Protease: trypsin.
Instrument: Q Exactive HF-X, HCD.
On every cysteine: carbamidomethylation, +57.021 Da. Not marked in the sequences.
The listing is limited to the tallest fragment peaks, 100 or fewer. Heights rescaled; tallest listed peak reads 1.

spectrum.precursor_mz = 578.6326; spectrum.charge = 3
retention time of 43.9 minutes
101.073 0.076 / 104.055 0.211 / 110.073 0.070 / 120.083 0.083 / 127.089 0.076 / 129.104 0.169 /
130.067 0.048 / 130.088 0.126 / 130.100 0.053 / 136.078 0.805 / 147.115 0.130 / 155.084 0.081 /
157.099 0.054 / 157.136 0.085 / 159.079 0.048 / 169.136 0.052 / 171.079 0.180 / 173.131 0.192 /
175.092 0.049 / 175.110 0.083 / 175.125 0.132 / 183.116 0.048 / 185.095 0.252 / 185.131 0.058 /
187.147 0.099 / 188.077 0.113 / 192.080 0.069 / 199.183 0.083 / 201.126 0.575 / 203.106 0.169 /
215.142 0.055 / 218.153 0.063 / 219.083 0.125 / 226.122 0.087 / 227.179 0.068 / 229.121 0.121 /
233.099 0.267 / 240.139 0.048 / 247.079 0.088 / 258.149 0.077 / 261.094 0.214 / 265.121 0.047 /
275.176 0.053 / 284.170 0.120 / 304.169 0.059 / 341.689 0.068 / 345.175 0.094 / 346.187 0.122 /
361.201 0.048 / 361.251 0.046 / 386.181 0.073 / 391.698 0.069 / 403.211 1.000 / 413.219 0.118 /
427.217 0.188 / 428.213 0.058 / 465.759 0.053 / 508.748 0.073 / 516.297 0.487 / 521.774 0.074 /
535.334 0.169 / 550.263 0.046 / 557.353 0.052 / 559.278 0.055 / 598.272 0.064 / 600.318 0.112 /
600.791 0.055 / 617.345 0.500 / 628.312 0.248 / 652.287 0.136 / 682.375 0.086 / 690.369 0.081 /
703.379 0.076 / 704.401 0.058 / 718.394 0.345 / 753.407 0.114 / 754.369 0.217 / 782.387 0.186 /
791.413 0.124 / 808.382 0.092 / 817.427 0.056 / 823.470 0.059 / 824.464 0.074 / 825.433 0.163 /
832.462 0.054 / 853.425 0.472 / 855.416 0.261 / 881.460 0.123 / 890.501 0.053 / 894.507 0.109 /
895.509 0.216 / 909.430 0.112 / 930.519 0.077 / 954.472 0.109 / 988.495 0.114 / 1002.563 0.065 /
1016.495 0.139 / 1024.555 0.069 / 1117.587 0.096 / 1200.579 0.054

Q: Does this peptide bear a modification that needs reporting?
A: Modifications to report: none.

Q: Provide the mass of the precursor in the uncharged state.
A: First m/z − 1.00728, then × 3: 1732.876 Da.

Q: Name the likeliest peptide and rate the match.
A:
#1 GMRPWPGAYTTLGGNR (0.99)

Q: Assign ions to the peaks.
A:
346.187	y3
403.211	y4
516.297	y5
617.345	y6
718.394	y7
881.460	y8
345.175	b3
628.312	b5
782.387	b7
391.698	b7^2
853.425	b8
427.217	b8^2
1016.495	b9
508.748	b9^2
559.278	b10^2
386.181	y4-17
600.318	y6-17
550.263	b10-18^2
1200.579	b11-18
600.791	b11-18^2
825.433	a8
988.495	a9
226.122	PGA internal
104.055	immonium M
136.078	immonium Y

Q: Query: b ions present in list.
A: b3, b5, b7, b8, b9 and b10.